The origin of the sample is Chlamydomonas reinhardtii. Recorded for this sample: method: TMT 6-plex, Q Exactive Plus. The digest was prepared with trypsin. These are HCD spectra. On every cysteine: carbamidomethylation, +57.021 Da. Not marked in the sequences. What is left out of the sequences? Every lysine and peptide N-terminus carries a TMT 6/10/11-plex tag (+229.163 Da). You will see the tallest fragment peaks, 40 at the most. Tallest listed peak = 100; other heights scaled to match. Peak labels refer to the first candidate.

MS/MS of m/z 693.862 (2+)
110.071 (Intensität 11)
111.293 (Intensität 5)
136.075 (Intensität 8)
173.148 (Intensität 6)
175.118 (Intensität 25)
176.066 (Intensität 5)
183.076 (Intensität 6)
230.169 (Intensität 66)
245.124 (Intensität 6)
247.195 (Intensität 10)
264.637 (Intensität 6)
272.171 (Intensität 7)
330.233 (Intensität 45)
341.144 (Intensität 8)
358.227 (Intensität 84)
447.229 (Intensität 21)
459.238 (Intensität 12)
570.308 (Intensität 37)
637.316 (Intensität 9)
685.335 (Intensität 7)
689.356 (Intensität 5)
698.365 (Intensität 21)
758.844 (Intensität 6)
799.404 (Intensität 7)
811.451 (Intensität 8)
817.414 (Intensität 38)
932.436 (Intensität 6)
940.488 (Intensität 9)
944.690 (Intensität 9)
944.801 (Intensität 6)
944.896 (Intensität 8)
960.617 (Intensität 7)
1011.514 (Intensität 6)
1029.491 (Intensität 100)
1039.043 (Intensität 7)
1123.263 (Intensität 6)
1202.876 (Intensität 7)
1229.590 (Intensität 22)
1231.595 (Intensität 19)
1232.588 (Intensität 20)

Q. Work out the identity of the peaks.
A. 175.12 = y1 +R; 447.23 = y4 +ANS; 689.36 = y6 +IE; 817.41 = y7 +Q; 932.44 = y8 +D; 1029.49 = y9 +P; 358.23 = b1 +Q; 570.31 = b3 +PD; 698.37 = b4 +Q; 811.45 = b5 +I; 940.49 = b6 +E; 245.12 = y2-NH3; 799.40 = y7-H2O; 330.23 = a1; 341.14 = PDQ internal; 230.17 = cleaved tag

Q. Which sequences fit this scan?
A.
#1 QPDQIEANSR, 99%

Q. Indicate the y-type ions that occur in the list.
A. y1, y4, y6, y7, y8 and y9.

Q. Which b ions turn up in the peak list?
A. b1, b3, b4, b5 and b6.